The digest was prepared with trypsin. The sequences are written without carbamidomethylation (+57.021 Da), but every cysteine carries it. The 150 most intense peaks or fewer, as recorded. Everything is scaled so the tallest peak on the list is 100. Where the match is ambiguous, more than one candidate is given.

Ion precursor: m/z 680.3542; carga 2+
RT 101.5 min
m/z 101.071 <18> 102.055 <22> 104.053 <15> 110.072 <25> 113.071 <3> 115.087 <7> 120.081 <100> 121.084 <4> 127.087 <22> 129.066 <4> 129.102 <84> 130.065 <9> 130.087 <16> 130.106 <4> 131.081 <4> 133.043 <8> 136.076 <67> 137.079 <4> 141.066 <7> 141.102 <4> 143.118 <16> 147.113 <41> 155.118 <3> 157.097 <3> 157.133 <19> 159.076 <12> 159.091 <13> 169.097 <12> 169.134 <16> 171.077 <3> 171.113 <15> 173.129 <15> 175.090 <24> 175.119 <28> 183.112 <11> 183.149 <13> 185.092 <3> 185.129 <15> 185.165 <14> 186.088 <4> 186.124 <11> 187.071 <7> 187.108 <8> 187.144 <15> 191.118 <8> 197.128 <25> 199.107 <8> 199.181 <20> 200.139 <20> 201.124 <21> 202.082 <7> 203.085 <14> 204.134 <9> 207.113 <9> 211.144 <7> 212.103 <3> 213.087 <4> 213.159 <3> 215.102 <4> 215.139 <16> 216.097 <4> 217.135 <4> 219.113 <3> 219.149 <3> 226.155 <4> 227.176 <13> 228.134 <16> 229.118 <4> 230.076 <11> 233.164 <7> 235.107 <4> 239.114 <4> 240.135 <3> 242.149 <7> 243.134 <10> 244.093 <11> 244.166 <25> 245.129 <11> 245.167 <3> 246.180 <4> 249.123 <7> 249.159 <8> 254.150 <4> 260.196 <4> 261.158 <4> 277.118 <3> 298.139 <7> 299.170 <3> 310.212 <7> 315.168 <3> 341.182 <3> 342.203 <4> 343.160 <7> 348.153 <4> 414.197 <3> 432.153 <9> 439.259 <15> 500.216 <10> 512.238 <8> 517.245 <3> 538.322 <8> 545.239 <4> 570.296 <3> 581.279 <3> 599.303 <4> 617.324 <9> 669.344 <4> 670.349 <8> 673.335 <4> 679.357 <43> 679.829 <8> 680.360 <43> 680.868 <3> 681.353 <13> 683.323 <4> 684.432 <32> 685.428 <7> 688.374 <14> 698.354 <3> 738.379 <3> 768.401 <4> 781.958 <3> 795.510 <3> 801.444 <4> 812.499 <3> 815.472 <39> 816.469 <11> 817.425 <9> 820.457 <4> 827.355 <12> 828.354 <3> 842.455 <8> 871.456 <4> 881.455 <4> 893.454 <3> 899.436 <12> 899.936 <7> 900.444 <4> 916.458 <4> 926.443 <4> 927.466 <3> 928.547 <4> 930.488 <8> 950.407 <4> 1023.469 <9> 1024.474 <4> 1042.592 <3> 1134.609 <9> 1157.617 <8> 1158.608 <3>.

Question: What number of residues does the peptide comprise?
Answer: 12 residues in total.

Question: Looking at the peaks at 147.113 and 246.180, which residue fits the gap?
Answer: The peaks are 99.067 apart, matching valine (V) with residue mass 99.068.

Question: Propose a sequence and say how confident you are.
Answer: AMDNIMPVLEVK (confidence 0.99)

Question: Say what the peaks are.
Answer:
m/z 147.113: y1
m/z 246.180: y2
m/z 684.432: y6
m/z 815.472: y7
m/z 928.547: y8
m/z 1042.592: y9
m/z 1157.617: y10
m/z 203.085: b2
m/z 432.153: b4
m/z 545.239: b5
m/z 129.102: y1-H2O
m/z 130.087: y1-NH3
m/z 175.090: a2
m/z 517.245: a5
m/z 102.055: Imm-E
m/z 104.053: Imm-M
m/z 130.106: y1-H2O 13C
m/z 816.469: y7 13C

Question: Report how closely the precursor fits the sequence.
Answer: theoretical_mz=680.3542; error=0.0 ppm.